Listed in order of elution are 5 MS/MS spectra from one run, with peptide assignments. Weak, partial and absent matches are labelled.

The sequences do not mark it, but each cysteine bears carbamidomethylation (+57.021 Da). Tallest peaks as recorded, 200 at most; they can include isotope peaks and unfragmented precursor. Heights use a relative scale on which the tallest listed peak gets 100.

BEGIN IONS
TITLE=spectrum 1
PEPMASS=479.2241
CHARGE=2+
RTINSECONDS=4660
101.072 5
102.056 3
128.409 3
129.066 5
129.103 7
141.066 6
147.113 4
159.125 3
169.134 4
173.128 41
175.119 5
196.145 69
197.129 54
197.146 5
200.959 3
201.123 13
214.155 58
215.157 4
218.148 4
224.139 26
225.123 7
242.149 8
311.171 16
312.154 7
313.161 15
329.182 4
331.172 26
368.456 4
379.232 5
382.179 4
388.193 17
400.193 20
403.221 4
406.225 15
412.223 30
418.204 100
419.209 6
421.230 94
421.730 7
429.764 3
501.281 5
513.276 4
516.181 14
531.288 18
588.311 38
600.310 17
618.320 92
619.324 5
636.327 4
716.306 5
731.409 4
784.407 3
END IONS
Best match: QLSLSSS(ph)R
Estimated probability: 50%
Also possible: QLSLSS(ph)SR (prob. 40%); QLSLS(ph)SSR (prob. 10%)
Organism: Homo sapiens
Observed mass: 956.434 Da
Matched peaks, taking the likeliest candidate:
- y4-H3PO4, 418.20
- y6-H3PO4, 618.32
- a2, 214.16
- int(LS-CO), 173.13
- y3-H3PO4, 331.17
- b2-H2O, 224.14
- y5-H3PO4, 531.29
- b3-H2O, 311.17
- y4, 516.18
- int(LS), 201.12
- b2, 242.15
- b3-NH3, 312.15
- b2-NH3, 225.12
- y4-H3PO4+i, 419.21
- y6-H3PO4+i, 619.32
- y1, 175.12
- a1, 101.07
- y7-H3PO4, 731.41
- b3, 329.18
- a2+i, 215.16

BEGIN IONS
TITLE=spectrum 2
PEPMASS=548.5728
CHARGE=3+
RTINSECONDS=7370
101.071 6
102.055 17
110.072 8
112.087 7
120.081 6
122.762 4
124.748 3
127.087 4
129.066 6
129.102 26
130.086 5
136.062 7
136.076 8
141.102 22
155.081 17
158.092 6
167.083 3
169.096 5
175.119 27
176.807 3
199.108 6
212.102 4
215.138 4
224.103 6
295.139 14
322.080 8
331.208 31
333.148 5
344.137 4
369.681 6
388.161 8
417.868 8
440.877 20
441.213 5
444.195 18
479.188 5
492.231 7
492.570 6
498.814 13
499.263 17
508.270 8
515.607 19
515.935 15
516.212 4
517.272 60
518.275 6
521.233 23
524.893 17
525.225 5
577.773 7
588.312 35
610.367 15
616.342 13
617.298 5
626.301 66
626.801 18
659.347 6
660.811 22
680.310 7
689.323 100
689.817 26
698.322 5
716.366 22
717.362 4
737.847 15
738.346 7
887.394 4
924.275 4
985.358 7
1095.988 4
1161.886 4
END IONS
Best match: KVEM(ox)QGES(ph)AGEQVR
Estimated probability: 90%
Explained intensity: 25%
Cleavages seen: 4 of 13
Organism: Homo sapiens
Observed mass: 1642.697 Da
Matched peaks:
- b6, 689.32
- y5, 588.31
- y1, 175.12
- b8-H3PO4²⁺, 444.20
- imm. E, 102.06
- b8, 985.36
- imm. R-NH3, 112.09
- y6, 659.35
- y1-NH3, 158.09
- imm. Q, 101.07
- b8-H3PO4, 887.39

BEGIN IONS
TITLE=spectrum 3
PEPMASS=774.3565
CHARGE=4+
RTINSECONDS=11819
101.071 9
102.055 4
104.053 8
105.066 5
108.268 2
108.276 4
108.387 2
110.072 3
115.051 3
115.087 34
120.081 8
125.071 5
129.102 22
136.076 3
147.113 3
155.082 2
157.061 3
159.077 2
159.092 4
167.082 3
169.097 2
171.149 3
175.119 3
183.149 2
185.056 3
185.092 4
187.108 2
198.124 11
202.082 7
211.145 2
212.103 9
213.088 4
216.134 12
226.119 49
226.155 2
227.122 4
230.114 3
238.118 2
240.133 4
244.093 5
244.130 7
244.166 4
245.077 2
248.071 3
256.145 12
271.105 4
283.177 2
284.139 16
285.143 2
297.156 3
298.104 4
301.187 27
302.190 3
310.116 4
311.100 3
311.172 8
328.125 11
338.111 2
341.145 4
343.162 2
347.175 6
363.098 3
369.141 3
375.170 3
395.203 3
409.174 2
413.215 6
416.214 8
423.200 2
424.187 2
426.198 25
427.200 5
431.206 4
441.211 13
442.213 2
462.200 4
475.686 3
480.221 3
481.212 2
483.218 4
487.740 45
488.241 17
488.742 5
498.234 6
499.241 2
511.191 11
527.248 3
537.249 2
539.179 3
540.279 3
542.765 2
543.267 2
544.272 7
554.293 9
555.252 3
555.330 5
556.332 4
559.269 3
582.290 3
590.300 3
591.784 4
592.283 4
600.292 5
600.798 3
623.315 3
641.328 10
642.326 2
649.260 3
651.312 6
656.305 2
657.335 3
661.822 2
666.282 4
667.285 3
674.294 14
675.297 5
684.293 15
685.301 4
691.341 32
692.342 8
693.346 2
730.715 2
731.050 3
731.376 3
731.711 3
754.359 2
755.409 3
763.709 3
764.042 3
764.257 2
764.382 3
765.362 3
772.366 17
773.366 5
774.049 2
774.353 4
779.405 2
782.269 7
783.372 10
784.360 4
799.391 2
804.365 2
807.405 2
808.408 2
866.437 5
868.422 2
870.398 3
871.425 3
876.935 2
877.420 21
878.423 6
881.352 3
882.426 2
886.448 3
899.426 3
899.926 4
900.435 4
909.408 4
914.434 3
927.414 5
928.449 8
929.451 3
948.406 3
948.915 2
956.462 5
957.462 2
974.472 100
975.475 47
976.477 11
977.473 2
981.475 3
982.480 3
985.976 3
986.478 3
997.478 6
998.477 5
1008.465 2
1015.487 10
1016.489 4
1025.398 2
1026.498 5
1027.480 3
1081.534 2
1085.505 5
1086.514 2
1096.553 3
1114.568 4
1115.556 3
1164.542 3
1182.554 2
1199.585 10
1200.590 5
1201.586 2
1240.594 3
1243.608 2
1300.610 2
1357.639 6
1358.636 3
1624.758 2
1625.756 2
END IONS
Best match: SNS(ph)GLGGEVSGVMSKPNVDPQPWFQDGPK
Estimated probability: 95%
Explained intensity: 67%
Cleavages seen: 14 of 28
Organism: Homo sapiens
Observed mass: 3093.397 Da
Matched peaks:
- y8, 974.47
- int(PQ), 226.12
- y8+i, 975.48
- y8²⁺, 487.74
- y6, 691.34
- y3, 301.19
- int(PNVD), 426.20
- y1-H2O, 129.10
- y7, 877.42
- y8²⁺+i, 488.24
- int(PW), 284.14
- b8-H3PO4, 684.29
- int(PWFQD), 674.29
- b5-H3PO4, 441.21
- int(SK), 216.13
- int(PW-CO), 256.15
- int(PQ-CO), 198.12
- y8+2i, 976.48
- b4-H3PO4, 328.13
- y10, 1199.59
- imm. Q, 101.07
- int(PN), 212.10
- y6+i, 692.34
- imm. M, 104.05
- int(PNV), 311.17
- imm. F, 120.08
- y4, 416.21
- y5, 544.27
- b2, 202.08
- b8, 782.27
- int(VSG), 244.13
- y7+i, 878.42
- int(PNVDPQ), 651.31
- b6-H3PO4, 498.23
- int(MSK), 347.18
- y10+i, 1200.59
- int(QD), 244.09
- y8-H2O, 956.46
- y9-NH3, 1085.51
- y8²⁺+2i, 488.74
- y10²⁺, 600.29
- int(PWFQD)+i, 675.30
- b11-H3PO4, 927.41
- int(PNVD)+i, 427.20
- int(DPQ), 341.15
- y2, 244.17
- y10-NH3²⁺, 591.78
- imm. E, 102.06
- int(DP-CO), 185.09
- b19-H3PO4²⁺+i, 899.93
- imm. W, 159.09
- int(PQ)+i, 227.12
- b3-H3PO4, 271.11
- b8-H3PO4+i, 685.30
- b19-H3PO4²⁺+2i, 900.44
- int(PWF), 431.21
- p⁴⁺, 774.35
- int(DP), 213.09
- y10-NH3²⁺+i, 592.28
- y3+i, 302.19
- b10-H3PO4, 870.40
- b19-H3PO4²⁺, 899.43
- b7-H3PO4, 555.25
- y17²⁺+i, 986.48
- y10²⁺+i, 600.80
- y1, 147.11
- y5-NH3, 527.25
- y17²⁺, 985.98
- int(SGVM), 375.17
- b2-NH3, 185.06
- int(GG), 115.05
- int(QPWF), 559.27
- b19²⁺, 948.41
- y10+2i, 1201.59
- b8-H2O, 764.26
- y8-H2O+i, 957.46
- b5-H3PO4+i, 442.21
- int(PW)+i, 285.14
- y3-H2O, 283.18
- b11, 1025.40
- b6-H3PO4+i, 499.24
- y9-NH3+i, 1086.51
- y6+2i, 693.35
- y8+3i, 977.47
- int(VS-H2O), 169.10
- y10-NH3, 1182.55
- b19²⁺+i, 948.92
- y15²⁺, 876.94
- y2-H2O, 226.16
- int(GP), 155.08
- int(VS), 187.11
- int(GGEV), 343.16
- int(S(ph)GL), 338.11
- y15-NH3²⁺, 868.42
- y9-H2O²⁺+i, 543.27
- y9-H2O²⁺, 542.77

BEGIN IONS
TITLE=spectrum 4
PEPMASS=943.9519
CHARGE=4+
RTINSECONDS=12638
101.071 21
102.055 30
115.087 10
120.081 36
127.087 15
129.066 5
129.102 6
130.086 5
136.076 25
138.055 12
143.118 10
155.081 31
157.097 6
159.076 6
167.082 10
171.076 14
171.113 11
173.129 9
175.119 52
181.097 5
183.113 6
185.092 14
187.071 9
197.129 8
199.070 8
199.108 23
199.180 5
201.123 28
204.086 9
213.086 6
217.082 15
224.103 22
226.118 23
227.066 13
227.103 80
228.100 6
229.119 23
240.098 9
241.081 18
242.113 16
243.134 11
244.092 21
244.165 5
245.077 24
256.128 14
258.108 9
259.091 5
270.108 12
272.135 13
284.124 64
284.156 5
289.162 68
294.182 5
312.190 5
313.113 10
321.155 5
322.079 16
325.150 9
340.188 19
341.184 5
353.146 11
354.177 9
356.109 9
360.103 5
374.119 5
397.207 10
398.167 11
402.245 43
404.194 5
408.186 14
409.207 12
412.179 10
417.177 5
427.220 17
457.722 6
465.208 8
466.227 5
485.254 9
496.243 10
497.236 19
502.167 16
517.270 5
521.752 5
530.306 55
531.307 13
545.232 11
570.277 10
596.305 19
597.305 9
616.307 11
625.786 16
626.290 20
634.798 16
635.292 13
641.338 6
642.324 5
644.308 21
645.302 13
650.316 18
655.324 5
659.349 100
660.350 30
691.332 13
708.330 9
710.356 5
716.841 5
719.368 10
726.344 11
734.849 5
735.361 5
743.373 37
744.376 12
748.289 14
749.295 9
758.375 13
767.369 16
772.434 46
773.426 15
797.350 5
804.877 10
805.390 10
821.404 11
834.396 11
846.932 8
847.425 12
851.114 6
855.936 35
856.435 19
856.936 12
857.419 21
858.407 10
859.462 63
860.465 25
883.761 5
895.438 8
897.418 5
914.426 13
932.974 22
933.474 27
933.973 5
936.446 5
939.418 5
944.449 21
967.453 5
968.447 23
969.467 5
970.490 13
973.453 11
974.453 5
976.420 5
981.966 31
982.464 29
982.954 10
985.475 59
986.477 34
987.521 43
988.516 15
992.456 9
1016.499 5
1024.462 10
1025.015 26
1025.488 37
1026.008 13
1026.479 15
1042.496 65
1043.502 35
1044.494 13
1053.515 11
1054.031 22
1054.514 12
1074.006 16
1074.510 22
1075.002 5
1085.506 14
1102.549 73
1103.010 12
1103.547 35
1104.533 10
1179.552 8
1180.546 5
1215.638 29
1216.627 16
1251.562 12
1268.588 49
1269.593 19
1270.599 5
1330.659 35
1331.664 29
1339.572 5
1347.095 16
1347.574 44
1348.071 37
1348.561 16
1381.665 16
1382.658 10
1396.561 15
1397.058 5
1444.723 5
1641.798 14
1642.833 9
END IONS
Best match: FPGDQVVNGAGPELSTGPSPGS(ph)PTLDIDQSIEQLNR
Estimated probability: 85%
Also possible: FPGDQVVNGAGPELSTGPSPGSPT(ph)LDIDQSIEQLNR (prob. 15%)
Explained intensity: 68%
Cleavages seen: 24 of 35
Organism: Homo sapiens
Observed mass: 3771.778 Da
Matched peaks, taking the likeliest candidate:
- y5, 659.35
- int(PE), 227.10
- y9, 1102.55
- y2, 289.16
- b11, 1042.50
- int(GPE), 284.12
- y7, 859.46
- b10, 985.48
- y4, 530.31
- y1, 175.12
- b13, 1268.59
- y6, 772.43
- y3, 402.25
- y8, 987.52
- y18²⁺, 1025.49
- b7, 743.37
- imm. F, 120.08
- b11+i, 1043.50
- y11, 1330.66
- y9+i, 1103.55
- y15-H3PO4²⁺, 855.94
- b10+i, 986.48
- int(PG), 155.08
- y17²⁺, 981.97
- imm. E, 102.06
- y5+i, 660.35
- y17²⁺+i, 982.46
- y11+i, 1331.66
- y10, 1215.64
- int(LS), 201.12
- y17-H3PO4²⁺+i, 933.47
- y19-H3PO4²⁺, 1025.02
- y7+i, 860.47
- int(LD), 229.12
- int(PT), 199.11
- int(AGP), 226.12
- b10-NH3, 968.45
- y17-H3PO4²⁺, 932.97
- y19²⁺+i, 1074.51
- int(GPS-H2O), 224.10
- b6, 644.31
- imm. Q, 101.07
- int(DQ), 244.09
- b8, 857.42
- b6-H2O, 626.29
- b13+i, 1269.59
- int(PGDQV), 497.24
- int(PEL), 340.19
- int(PGDQVV), 596.31
- y15-H3PO4²⁺+i, 856.44
- int(PELS), 427.22
- int(PGS(ph)), 322.08
- int(GPS), 242.11
- y19²⁺, 1074.01
- b14, 1381.67
- int(PG-CO), 127.09
- y8+i, 988.52
- int(TGP), 256.13
- int(PS), 185.09
- y8-NH3, 970.49
- y2-NH3, 272.14
- b9, 914.43
- y4+i, 531.31
- b7+i, 744.38
- int(PGD), 270.11
- b13-NH3, 1251.56
- y15-H3PO4²⁺+2i, 856.94
- int(EL), 243.13
- y20-H3PO4²⁺, 1053.52
- int(PT-CO), 171.11
- a6, 616.31
- b7-NH3, 726.34
- y17-NH3²⁺, 973.45
- int(PGDQ), 398.17
- b5, 545.23
- b14+i, 1382.66
- int(GPEL), 397.21
- int(PS-H2O), 167.08
- int(LS-CO), 173.13
- int(EQ-H2O), 240.10
- y8-H2O²⁺, 485.25
- int(PGDQVV)+i, 597.31
- int(EQ), 258.11
- int(LS-H2O), 183.11
- int(PS-CO), 157.10
- int(TG), 159.08
- y5-H2O, 641.34
- b10-H2O, 967.45
- b13+2i, 1270.60
- b9-NH3, 897.42
- int(PT-H2O), 181.10
- int(PTL-H2O), 294.18
- y5-NH3, 642.32
- int(GA), 129.07
- int(PTL), 312.19
- y17-H3PO4²⁺+2i, 933.97
- b4, 417.18

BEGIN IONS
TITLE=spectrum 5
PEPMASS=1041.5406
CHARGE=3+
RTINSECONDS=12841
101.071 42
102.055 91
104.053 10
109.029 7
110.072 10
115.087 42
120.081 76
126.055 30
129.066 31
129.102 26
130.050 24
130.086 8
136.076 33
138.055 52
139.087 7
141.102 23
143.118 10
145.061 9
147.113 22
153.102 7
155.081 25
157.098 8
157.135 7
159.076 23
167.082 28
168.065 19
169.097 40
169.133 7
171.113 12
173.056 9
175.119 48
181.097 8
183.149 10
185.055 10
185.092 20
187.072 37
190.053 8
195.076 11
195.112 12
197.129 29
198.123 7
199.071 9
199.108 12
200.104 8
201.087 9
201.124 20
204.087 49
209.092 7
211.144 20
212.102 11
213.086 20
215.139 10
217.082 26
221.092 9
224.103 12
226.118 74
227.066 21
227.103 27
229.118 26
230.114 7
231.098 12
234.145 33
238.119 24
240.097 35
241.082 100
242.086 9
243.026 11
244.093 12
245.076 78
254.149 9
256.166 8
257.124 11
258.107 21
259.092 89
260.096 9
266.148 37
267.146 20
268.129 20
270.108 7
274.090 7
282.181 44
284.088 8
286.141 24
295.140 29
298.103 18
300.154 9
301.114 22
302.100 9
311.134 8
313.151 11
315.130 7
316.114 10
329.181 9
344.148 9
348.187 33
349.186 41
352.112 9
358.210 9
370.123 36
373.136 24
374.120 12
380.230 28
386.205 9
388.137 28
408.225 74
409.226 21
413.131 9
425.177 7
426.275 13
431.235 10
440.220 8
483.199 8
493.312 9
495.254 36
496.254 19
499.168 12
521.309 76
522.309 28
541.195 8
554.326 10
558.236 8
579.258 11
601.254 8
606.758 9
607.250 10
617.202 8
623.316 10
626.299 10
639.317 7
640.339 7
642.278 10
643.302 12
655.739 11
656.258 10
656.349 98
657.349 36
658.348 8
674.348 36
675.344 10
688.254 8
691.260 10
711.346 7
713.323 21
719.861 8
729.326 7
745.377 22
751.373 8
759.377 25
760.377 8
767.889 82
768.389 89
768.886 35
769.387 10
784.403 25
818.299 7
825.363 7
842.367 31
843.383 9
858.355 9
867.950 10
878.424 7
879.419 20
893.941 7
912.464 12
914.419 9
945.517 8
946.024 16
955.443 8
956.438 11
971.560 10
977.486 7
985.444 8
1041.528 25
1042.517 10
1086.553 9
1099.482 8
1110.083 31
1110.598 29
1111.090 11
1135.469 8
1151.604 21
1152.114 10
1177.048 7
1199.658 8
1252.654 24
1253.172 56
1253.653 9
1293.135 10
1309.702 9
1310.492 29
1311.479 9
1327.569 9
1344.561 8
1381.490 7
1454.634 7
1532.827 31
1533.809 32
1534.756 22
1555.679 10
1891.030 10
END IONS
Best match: GS(ph)PALLPSTPTMPLFPHVLDLLAPLDSSR
Estimated probability: 55%
Also possible: GSPALLPST(ph)PTMPLFPHVLDLLAPLDSSR (prob. 25%); something else (prob. 20%)
Observed mass: 3121.600 Da
Matched peaks, taking the likeliest candidate:
- y6-H2O, 656.35
- imm. F, 120.08
- b6-H3PO4, 521.31
- b5-H3PO4, 408.23
- y1, 175.12
- int(PAL), 282.18
- y3, 349.19
- y6, 674.35
- y6-H2O+i, 657.35
- y20²⁺, 1110.08
- y14, 1532.83
- b4-H3PO4, 295.14
- b6-H3PO4+i, 522.31
- p³⁺, 1041.53
- y23²⁺, 1252.65
- y7, 745.38
- y21-H2O²⁺, 1151.60
- b5-H3PO4+i, 409.23
- y17²⁺+i, 946.02
- b3-H3PO4, 224.10
- imm. H, 110.07
- y21-H2O²⁺+i, 1152.11
- imm. M, 104.05
- y9, 971.56
- int(PLF), 358.21
- y10, 1086.55
- int(TPT), 300.15
- y17²⁺, 945.52
- y11, 1199.66
- y6-H2O+2i, 658.35

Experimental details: The sample comes from Homo sapiens. Cells lysed in guanidine HCl, trypsin digested, desalted on C18, phosphopeptides enriched by Fe3+-IMAC; nanoLC 3.5 h gradient on C18, Q Exactive Plus, data-dependent HCD, label-free. Enzyme: trypsin. The measurements used Q Exactive Plus as the mass spectrometer and HCD for fragmentation.